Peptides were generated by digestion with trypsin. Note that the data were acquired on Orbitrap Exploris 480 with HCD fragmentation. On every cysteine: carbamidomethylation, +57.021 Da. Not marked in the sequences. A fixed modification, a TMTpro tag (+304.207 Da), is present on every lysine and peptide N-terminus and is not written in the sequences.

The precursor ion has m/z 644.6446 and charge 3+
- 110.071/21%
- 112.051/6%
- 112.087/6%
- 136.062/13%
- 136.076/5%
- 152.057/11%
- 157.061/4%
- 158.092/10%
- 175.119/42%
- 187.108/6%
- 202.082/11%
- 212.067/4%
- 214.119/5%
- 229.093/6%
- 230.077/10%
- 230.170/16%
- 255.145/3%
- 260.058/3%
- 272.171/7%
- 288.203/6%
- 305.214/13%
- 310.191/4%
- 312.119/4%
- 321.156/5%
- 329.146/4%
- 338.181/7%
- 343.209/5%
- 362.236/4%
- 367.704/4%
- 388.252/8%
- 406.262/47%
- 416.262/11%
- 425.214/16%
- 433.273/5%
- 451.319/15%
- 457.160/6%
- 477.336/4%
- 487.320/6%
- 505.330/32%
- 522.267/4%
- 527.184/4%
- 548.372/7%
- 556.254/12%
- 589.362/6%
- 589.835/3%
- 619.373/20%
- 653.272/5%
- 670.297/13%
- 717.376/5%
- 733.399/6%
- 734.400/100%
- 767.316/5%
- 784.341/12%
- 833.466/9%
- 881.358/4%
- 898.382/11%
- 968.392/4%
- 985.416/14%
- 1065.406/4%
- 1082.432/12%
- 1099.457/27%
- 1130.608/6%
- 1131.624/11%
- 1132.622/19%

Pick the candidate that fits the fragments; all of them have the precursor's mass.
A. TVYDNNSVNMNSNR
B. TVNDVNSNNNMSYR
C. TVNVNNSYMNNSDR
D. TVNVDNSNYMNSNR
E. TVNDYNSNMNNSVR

Option: B; peptide: TVNDVNSNNNMSYR.

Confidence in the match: very strong, 99%
Annotated peaks:
175.119 y1
338.181 y2
425.214 y3
556.254 y4
670.297 y5
784.341 y6
898.382 y7
985.416 y8
1099.457 y9
406.262 b1
505.330 b2
619.373 b3
734.400 b4
833.466 b5
158.092 y1-NH3
321.156 y2-NH3
653.272 y5-NH3
767.316 y6-NH3
881.358 y7-NH3
968.392 y8-NH3
1082.432 y9-NH3
487.320 b2-H2O
717.376 b4-NH3
477.336 a2
202.082 int. NS
214.119 int. VN
229.093 int. NN
230.077 int. ND
329.146 int. VND
112.087 Imm-R-NH3
136.076 Imm-Y
305.214 cleaved tag